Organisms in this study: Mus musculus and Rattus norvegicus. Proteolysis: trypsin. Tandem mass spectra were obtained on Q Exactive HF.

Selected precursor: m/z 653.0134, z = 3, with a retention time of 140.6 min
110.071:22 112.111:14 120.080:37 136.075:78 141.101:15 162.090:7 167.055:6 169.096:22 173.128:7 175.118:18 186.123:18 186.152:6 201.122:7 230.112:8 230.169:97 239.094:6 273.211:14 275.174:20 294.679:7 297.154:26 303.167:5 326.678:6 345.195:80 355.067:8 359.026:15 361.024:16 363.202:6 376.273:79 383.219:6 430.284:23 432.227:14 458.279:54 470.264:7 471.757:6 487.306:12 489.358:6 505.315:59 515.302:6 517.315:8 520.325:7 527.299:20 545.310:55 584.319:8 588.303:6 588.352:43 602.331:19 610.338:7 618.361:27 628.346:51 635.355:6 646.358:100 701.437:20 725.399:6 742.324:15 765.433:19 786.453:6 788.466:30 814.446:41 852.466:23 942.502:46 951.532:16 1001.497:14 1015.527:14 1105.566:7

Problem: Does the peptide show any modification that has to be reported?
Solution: Yes, specifically a TMT 6/10/11-plex tag on the N-terminus, oxidation on M11 and a TMT 6/10/11-plex tag on K13.

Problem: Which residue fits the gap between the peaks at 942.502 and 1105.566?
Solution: That is a gap of 163.064, so it matches tyrosine (Y) (residue mass 163.063).

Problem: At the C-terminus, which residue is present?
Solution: K, that is, lysine.

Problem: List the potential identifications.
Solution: (tmt)-DLSTPAQYSLM(ox)EK(tmt) (99%)

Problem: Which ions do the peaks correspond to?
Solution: y1+ = 376.273, y2+ = 505.315, y3++ = 326.678, y4+ = 765.433, y4++ = 383.219, y5+ = 852.466, y6+ = 1015.527, b1+ = 345.195, b2+ = 458.279, b3+ = 545.310, b4+ = 646.358, b6+ = 814.446, b7+ = 942.502, b8+ = 1105.566, y2-H2O+ = 487.306, y3-CH4SO+ = 588.352, y3-CH4SO++ = 294.679, y4-CH4SO+ = 701.437, y5-CH4SO+ = 788.466, y6-CH4SO+ = 951.532, b3-H2O+ = 527.299, b4-H2O+ = 628.346, b5-H2O+ = 725.399, a2+ = 430.284, a3+ = 517.315, a4+ = 618.361, a6+ = 786.453, int. PA-CO = 141.101, int. PA = 169.096, int. LS-CO = 173.128, int. LS = 201.122, int. PAQ = 297.154, imm Y = 136.075, tag ion = 230.169

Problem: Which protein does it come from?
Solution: Ras-related protein Rab-34 (Rab34, Q64008, Mus musculus), residues 169 to 181; number of other genes with the same peptide: 2.